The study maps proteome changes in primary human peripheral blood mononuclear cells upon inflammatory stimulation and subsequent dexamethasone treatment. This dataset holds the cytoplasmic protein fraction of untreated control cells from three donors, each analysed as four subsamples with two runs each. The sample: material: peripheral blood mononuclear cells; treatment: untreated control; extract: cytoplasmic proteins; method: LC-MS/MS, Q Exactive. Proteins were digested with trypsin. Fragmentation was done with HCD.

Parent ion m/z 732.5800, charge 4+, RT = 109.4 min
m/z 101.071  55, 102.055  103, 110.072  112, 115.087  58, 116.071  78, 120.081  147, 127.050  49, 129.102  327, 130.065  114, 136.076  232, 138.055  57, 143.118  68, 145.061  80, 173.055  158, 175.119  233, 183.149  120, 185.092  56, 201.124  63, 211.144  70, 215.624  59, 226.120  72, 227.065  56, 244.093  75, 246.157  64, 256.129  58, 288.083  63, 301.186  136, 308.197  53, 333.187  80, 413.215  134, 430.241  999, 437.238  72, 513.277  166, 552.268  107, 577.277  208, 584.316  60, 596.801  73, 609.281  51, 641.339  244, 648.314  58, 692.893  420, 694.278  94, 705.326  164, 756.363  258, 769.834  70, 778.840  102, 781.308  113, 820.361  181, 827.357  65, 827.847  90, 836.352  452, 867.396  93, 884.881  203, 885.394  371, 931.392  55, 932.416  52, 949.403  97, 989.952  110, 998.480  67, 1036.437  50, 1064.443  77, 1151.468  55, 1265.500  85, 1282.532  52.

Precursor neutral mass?
Computed: 2926.291 Da. Method: (m/z − 1.00728) × 4.

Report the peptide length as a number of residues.
Residue count: 26.

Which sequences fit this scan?
1. DGDSYRSPWSNKYDPPLEDGAM[Oxidation]PSAR (99%)

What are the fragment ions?
Imm-E at 102.06 | Imm-Y at 136.08 | a2 at 145.06 | b2 at 173.06 | y1 at 175.12 | internal-PL-CO at 183.15 | internal-SP at 185.09 | internal-PL at 211.14 | y4 2+ at 215.62 | internal-DGA at 244.09 | y2 at 246.16 | internal-PSA at 256.13 | b3 at 288.08 | internal-PPL at 308.20 | y3 at 333.19 | y4-NH3 at 413.22 | y4 at 430.24 | internal-PPLE at 437.24 | y5-CH4SO at 513.28 | internal-PPLED at 552.27 | y5 at 577.28 | y6-CH4SO at 584.32 | y7-CH4SO at 641.34 | y6 at 648.31 | b6 at 694.28 | y7 at 705.33 | y8-CH4SO at 756.36 | b13-H2O 2+ at 769.83 | b13 2+ at 778.84 | b7 at 781.31 | y8 at 820.36 | b14-H2O 2+ at 827.36 | b14-NH3 2+ at 827.85 | b14 2+ at 836.35 | b15 2+ at 884.88 | y9-H2O at 931.39 | y9 at 949.40 | b17 2+ at 989.95 | b9 at 1064.44 | b10 at 1151.47 | b11 at 1265.50

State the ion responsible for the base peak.
The m/z 430.241 peak is y4, meaning the last 4 residues (PSAR), charge 1+.

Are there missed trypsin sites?
2 left uncut: after R6 and K12.

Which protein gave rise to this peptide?
F-actin-capping protein subunit beta (CAPZB, P47756), residues 67 to 92.